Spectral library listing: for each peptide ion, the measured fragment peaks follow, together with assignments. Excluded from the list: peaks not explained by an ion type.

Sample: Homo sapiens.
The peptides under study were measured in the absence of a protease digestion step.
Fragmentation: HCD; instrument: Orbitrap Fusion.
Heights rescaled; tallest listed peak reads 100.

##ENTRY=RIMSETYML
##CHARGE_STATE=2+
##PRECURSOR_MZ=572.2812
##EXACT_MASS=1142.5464
m/z | Relative intensity | assignment
881.425 | 100 | b7
86.097 | 72 | immonium L/I
136.076 | 58 | immonium Y
104.053 | 47 | immonium M
1012.467 | 47 | b8
506.737 | 43 | b8++
853.430 | 33 | a7
718.361 | 31 | b6
132.103 | 29 | y1
263.144 | 22 | y2
700.350 | 18 | b6-H2O
617.313 | 12 | b5
563.281 | 11 | precursor-H2O++
984.471 | 10 | a8
441.217 | 9 | b7++
432.211 | 9 | b7-H2O++
690.366 | 8 | a6
589.317 | 5 | a5
84.045 | 4 | immonium E-H2O
401.236 | 4 | b3
112.087 | 4 | immonium R-NH3
863.411 | 3 | b7-H2O
102.055 | 3 | immonium E
600.285 | 3 | b5-NH3
Reliability: 99%

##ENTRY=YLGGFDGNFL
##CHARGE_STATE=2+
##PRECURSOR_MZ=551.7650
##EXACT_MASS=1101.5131
m/z | Relative intensity | assignment
120.082 | 100 | immonium F
86.097 | 71 | immonium L/I
136.077 | 40 | immonium Y
132.103 | 34 | y1
971.434 | 23 | b9
824.364 | 20 | b8
249.162 | 20 | a2
279.173 | 15 | y2
807.339 | 11 | b8-NH3
954.411 | 11 | b9-NH3
277.157 | 10 | b2
543.260 | 8 | precursor-NH3++
538.271 | 8 | b5
542.763 | 7 | precursor-H2O++
653.299 | 7 | b6
87.056 | 5 | immonium N
548.239 | 4 | y5-NH3
510.276 | 4 | a5
826.381 | 4 | y8
377.149 | 4 | internal-GGFD
953.424 | 4 | b9-H2O
262.121 | 4 | internal-NF
287.101 | 3 | internal-DGN
391.201 | 3 | b4
434.171 | 3 | internal-FDGN
806.354 | 3 | b8-H2O
263.105 | 3 | internal-FD
565.266 | 3 | y5
88.040 | 3 | immonium D
710.320 | 2 | b7
234.126 | 2 | internal-NF-CO
Reliability: 99%